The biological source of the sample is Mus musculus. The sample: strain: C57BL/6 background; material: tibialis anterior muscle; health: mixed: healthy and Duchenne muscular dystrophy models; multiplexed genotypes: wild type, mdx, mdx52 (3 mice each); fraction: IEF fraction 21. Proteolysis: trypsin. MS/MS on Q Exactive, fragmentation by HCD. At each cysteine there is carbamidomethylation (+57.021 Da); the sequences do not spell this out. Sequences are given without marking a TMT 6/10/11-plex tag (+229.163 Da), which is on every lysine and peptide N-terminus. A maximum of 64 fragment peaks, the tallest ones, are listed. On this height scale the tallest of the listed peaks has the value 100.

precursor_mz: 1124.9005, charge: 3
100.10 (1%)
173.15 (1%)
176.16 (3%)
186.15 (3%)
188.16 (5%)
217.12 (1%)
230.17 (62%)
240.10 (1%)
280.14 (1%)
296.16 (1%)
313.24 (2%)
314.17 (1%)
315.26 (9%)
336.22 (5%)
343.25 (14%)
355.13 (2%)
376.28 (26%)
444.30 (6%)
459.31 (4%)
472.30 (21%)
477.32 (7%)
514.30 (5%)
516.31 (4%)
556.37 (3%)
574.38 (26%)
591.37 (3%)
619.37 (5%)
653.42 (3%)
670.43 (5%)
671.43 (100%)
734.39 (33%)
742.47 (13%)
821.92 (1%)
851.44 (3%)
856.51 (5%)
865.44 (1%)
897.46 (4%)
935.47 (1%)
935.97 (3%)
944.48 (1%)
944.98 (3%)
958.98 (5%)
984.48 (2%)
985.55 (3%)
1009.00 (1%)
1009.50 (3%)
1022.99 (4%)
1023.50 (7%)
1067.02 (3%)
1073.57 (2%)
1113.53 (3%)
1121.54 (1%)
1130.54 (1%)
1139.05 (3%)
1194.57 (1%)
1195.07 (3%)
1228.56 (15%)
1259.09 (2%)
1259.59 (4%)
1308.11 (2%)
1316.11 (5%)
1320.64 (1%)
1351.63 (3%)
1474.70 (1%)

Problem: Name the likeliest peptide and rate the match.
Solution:
1) LEFDYSEDKGSWESQQENAPPTK, secure

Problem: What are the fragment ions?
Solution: {"230.17": "whole tag", "296.16": "PPT internal", "315.26": "a1", "336.22": "y4^2", "343.25": "b1", "376.28": "y1", "444.30": "a2", "459.31": "y2-18", "472.30": "b2", "477.32": "y2", "556.37": "y3-18", "574.38": "y3", "591.37": "a3", "619.37": "b3", "653.42": "y4-18", "671.43": "y4", "734.39": "b4", "742.47": "y5", "821.92": "b10^2", "856.51": "y6", "865.44": "b11^2", "897.46": "b5", "984.48": "b6", "985.55": "y7", "1022.99": "b13^2", "1023.50": "b13^2 iso1", "1113.53": "b7", "1121.54": "b15-18^2", "1130.54": "b15^2", "1194.57": "b16^2", "1195.07": "b16^2 iso1", "1228.56": "b8", "1259.09": "b17^2", "1259.59": "b17^2 iso1", "1316.11": "b18^2", "1351.63": "b19^2"}